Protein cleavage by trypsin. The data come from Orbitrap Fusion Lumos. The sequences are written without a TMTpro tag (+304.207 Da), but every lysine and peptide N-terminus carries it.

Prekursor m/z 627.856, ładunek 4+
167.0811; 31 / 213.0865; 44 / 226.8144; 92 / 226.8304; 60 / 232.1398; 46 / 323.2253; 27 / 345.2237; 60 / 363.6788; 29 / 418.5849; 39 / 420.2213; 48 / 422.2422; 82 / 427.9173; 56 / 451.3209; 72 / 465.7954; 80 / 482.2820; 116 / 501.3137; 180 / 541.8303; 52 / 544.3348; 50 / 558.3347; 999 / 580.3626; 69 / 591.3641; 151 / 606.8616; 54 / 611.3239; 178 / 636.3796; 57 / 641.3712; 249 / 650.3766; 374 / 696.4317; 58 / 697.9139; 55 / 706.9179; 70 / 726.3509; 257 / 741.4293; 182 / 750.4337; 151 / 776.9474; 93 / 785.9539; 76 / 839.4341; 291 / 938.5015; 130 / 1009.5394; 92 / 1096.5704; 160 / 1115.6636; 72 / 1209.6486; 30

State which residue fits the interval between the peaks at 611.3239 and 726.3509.
They sit 115.0270 apart, and that matches aspartate (D) (residue mass 115.0269).

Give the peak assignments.
ion	m/z
y(2)	232.1398
y(3)	345.2237
y(6)^2	363.6788
y(7)^2	420.2213
b(5)^2	465.7954
y(4)	482.2820
b(6)^2	501.3137
b(7)^2	558.3347
b(8)^2	606.8616
y(5)	611.3239
b(9)-18^2	641.3712
b(9)^2	650.3766
b(10)-18^2	697.9139
b(10)^2	706.9179
y(6)	726.3509
b(11)-18^2	741.4293
b(11)^2	750.4337
b(12)-18^2	776.9474
b(12)^2	785.9539
y(7)	839.4341
y(8)	938.5015
y(9)	1009.5394
y(10)	1096.5704
b(7)	1115.6636
y(11)	1209.6486

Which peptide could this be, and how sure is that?
RWLAVANPSLSAVLDEHLGR
Assignment confidence: 0.99

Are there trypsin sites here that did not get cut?
1 missed, following R1.